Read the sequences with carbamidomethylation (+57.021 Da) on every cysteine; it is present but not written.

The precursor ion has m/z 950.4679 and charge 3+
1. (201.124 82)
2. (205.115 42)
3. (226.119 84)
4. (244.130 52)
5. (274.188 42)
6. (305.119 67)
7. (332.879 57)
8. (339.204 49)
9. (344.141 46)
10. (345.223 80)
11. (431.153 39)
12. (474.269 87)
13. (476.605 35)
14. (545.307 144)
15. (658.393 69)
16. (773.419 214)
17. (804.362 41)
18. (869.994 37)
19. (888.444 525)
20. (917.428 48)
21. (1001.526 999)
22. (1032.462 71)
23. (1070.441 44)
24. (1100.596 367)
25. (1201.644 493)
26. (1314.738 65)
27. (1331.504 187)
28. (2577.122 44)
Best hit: GVSITDACIDWESTLTVLDDLAEAVR, 0.99
Theoretical neutral mass: 2848.3801 Da | Observed mass: 2848.382 Da | Residues the ladder does not order: G1-S3, I4-C8, W11-T14, V25-R26
Marked peaks:
1. (201.124 82) (internal SI)
2. (205.115 42) (n/a)
3. (226.119 84) (b3-H2O)
4. (244.130 52) (b3)
5. (274.188 42) (y2)
6. (305.119 67) (n/a)
7. (332.879 57) (n/a)
8. (339.204 49) (b4-H2O)
9. (344.141 46) (n/a)
10. (345.223 80) (y3)
11. (431.153 39) (n/a)
12. (474.269 87) (y4)
13. (476.605 35) (n/a)
14. (545.307 144) (y5)
15. (658.393 69) (y6)
16. (773.419 214) (y7)
17. (804.362 41) (b8)
18. (869.994 37) (n/a)
19. (888.444 525) (y8)
20. (917.428 48) (b9)
21. (1001.526 999) (y9)
22. (1032.462 71) (b10)
23. (1070.441 44) (n/a)
24. (1100.596 367) (y10)
25. (1201.644 493) (y11)
26. (1314.738 65) (y12)
27. (1331.504 187) (n/a)
28. (2577.122 44) (n/a)

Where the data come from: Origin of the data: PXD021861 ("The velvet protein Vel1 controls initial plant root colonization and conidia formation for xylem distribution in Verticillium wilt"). Organism: Verticillium dahliae JR2. Sample details: strain: JR2; material: mycelium; medium: potato dextrose medium; time: 72 h growth; extract: GFP-Trap affinity pull-down. Proteins were digested with trypsin. Recorded on Q Exactive HF. Where isotope peaks gave a fragment's charge, it was converted to its singly charged m/z.